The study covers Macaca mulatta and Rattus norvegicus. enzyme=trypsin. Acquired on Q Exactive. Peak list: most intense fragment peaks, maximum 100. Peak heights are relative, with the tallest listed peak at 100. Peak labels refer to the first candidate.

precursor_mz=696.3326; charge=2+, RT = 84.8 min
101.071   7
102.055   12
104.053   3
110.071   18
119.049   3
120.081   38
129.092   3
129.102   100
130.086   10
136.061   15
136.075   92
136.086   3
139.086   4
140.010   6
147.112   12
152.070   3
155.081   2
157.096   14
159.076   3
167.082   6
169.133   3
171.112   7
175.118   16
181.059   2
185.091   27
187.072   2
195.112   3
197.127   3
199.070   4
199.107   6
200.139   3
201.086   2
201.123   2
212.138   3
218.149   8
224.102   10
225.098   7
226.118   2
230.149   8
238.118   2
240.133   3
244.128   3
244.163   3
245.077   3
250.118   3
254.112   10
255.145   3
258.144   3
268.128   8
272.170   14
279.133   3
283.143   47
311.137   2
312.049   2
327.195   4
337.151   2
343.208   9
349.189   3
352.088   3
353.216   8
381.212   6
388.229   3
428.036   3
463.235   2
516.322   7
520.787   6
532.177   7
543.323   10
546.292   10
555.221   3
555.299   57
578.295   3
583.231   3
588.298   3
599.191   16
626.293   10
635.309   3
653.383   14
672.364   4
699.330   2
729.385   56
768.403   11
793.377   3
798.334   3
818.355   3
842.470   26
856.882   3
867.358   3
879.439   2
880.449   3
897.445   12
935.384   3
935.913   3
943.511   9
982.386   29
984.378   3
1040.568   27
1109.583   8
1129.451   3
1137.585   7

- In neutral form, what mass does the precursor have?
  First m/z − 1.00728, then × 2: 1390.651 Da.

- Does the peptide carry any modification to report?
  Yes: phosphorylation on S3.

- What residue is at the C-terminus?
  It is arginine (R).

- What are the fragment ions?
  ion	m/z
Imm-E	102.055
a2	157.096
b2-H2O	167.082
y1	175.118
b2	185.091
b3-H3PO4	254.112
y2-NH3	255.145
y2	272.170
y3	343.208
b3	352.088
y10++	520.787
b5-H2O	532.177
y5	543.323
y11-H3PO4++	555.299
y6	672.364
y7	729.385
y8	842.470
y9	943.511
y10	1040.568
y11-H3PO4	1109.583

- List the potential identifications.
  SPS[Phospho]PTLGESLAPR, probability 0.98